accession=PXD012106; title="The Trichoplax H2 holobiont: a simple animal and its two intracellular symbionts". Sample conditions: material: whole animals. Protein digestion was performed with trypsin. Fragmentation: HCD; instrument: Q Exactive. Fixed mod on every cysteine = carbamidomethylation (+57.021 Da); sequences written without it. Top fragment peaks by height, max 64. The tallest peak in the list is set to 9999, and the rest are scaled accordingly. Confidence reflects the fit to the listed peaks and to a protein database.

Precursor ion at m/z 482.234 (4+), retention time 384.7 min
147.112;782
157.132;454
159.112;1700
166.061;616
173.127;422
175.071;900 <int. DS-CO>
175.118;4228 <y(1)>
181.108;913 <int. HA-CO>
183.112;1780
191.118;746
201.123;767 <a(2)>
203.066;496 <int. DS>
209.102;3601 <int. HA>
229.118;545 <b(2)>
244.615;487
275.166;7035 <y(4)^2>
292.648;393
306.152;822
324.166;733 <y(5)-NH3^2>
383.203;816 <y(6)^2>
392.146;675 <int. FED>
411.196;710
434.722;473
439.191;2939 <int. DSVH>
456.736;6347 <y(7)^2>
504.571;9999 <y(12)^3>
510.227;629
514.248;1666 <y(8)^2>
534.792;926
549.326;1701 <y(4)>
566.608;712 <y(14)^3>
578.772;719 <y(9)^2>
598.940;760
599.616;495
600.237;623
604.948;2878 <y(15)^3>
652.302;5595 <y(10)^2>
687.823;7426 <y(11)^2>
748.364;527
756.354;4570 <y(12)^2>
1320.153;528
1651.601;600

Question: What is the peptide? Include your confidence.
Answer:
- IDSVHAFEDFTDAFRR (confident)

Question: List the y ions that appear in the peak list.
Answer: y1, y4, y6, y7, y8, y9, y10, y11, y12, y14 and y15.

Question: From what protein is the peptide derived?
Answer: Enoyl reductase (ER) domain-containing protein (TRIADDRAFT_63385, B3S6Q1, Trichoplax adhaerens), residues 204 to 219.

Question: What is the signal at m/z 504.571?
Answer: For m/z 504.571, the assignment is y(12)^3: the last 12 residues (HAFEDFTDAFRR), charge 3+.

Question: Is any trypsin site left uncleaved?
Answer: Cleavage did not occur after R15; the total is 1.